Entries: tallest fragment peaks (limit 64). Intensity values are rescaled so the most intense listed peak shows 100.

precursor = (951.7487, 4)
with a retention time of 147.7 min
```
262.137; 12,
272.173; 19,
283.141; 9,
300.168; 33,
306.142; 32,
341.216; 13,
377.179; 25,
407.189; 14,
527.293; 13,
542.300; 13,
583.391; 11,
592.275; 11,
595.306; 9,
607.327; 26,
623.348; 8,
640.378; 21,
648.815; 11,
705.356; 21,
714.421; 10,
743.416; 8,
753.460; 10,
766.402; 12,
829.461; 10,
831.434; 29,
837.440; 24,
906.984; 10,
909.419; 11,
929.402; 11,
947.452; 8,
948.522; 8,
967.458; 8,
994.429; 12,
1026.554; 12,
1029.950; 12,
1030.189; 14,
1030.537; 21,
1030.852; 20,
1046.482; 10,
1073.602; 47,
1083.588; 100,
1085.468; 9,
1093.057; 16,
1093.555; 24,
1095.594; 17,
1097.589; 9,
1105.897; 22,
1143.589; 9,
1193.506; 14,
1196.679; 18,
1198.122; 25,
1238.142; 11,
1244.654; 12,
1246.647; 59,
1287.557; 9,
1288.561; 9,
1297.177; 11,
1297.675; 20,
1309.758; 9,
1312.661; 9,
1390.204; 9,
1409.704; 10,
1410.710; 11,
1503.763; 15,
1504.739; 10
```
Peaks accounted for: 272.173 a2+ | 300.168 b2+ | 341.216 int LNL | 527.293 b4+ | 542.300 y10++ | 583.391 y5+ | 623.348 b5-NH3+ | 640.378 b5+ | 743.416 y6+ | 753.460 b6+ | 831.434 y23+++ | 1083.588 y10+ | 1093.057 y20++ | 1093.555 y20++ isotope | 1196.679 y11+ | 1198.122 y22++ | 1238.142 y23-NH3++ | 1246.647 y23++ | 1297.177 y24++ | 1297.675 y24++ isotope | 1309.758 y12+ | 1390.204 y26++
Leading candidate: LWLNLIGSQGETPPISVNEGDHHLLPGSVC(cam)PVLVR (90%)
Modified residues: carbamidomethylation on C30 | Chemical formula: C170H271N47O50S | Precursor error: -4.5 ppm | Intensity explained: 45%

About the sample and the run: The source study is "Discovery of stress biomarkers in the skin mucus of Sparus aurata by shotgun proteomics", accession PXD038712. organism=Sparus aurata. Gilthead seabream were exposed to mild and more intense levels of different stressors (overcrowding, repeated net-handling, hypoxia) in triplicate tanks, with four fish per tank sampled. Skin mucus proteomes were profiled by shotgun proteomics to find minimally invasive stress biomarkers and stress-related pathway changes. Experimental condition: material: skin mucus; treatment: hypoxia. The protease here was trypsin. Spectra from Q Exactive.